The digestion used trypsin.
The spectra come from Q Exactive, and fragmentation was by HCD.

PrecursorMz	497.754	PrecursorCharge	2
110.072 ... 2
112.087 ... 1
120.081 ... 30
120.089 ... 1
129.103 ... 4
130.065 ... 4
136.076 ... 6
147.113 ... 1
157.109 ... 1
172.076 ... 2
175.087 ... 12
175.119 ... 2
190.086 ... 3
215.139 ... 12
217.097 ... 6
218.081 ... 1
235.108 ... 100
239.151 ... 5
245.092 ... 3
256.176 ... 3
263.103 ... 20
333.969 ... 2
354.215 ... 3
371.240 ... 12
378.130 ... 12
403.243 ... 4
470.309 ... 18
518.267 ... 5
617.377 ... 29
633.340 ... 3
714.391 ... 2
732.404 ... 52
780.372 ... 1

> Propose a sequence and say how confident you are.
DFDFVRPV - almost certain

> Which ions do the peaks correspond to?
- 215.139: y2 +PV
- 371.240: y3 +R
- 470.309: y4 +V
- 617.377: y5 +F
- 732.404: y6 +D
- 263.103: b2 +DF
- 378.130: b3 +D
- 780.372: b6 +FVR
- 354.215: y3-NH3
- 714.391: y6-H2O
- 245.092: b2-H2O
- 235.108: a2
- 256.176: internal-VR
- 403.243: internal-FVR
- 112.087: immonium R-NH3
- 120.081: immonium F

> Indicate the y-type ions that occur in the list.
y2, y3, y4, y5 and y6.